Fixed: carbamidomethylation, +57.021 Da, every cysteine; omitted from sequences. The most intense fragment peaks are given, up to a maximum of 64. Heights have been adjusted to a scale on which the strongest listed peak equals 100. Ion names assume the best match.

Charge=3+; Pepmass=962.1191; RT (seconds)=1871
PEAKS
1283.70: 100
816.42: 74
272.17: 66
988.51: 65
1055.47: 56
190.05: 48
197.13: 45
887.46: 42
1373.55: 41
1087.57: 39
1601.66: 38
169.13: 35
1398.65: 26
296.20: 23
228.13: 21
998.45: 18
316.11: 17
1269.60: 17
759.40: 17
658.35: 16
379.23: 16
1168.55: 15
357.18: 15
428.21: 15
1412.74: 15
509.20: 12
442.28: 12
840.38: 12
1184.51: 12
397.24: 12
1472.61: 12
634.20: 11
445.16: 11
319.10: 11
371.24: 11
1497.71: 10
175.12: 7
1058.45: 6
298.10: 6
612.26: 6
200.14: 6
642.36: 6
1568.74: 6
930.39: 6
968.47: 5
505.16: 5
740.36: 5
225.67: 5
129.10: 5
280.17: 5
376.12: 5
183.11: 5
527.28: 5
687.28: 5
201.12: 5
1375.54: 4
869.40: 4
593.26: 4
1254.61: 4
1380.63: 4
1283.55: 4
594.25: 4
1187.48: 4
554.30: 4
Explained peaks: {"int. PV-28": 169.13, "y1": 175.12, "int. VT-18": 183.11, "b1": 190.05, "int. PV": 197.13, "int. VT": 201.12, "y2": 272.17, "int. PVV": 296.20, "int. EGE-18": 298.10, "int. EGE": 316.11, "b2": 319.10, "y3": 371.24, "b3": 376.12, "int. PVVT": 397.24, "y4": 442.28, "int. EGEE": 445.16, "b4": 505.16, "y5-17": 554.30, "b10(2+)": 594.25, "int. PAQEAD": 612.26, "b5": 634.20, "y13(2+)": 642.36, "y6": 658.35, "b12(2+)": 687.28, "y7": 759.40, "y8": 816.42, "y9": 887.46, "b8": 930.39, "y10": 988.51, "b9": 1058.45, "y11": 1087.57, "b10": 1187.48, "y13": 1283.70, "b12": 1373.55, "y14": 1412.74, "b13": 1472.61, "b14": 1601.66}
Assignment: (+42.01)-M(+15.99)EGEEKPAQEADVEPVVTAGTSEAVPR
How sure: 99%
Modifications: acetylation on the N-terminus and oxidation on M1 | Calculated mass: 2883.3444 Da | Intensity explained: 73% | Bond coverage: 21 of 26 | Measured neutral mass: 2883.335 Da | Order not fixed by the main ion series: K6-A8, A11-D12, P15-V16, S22-E23

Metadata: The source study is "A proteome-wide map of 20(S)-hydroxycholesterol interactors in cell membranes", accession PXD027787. Organism: Mus musculus. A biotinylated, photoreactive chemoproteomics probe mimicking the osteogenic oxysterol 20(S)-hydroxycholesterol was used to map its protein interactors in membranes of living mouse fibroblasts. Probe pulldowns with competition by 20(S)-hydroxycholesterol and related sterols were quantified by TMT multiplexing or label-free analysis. The sample: strain: NIH3T3; material: cell lysate; extract: biotinylated 20(S)-hydroxycholesterol probe pulldown. Digestion: trypsin. Peptides were fragmented with HCD.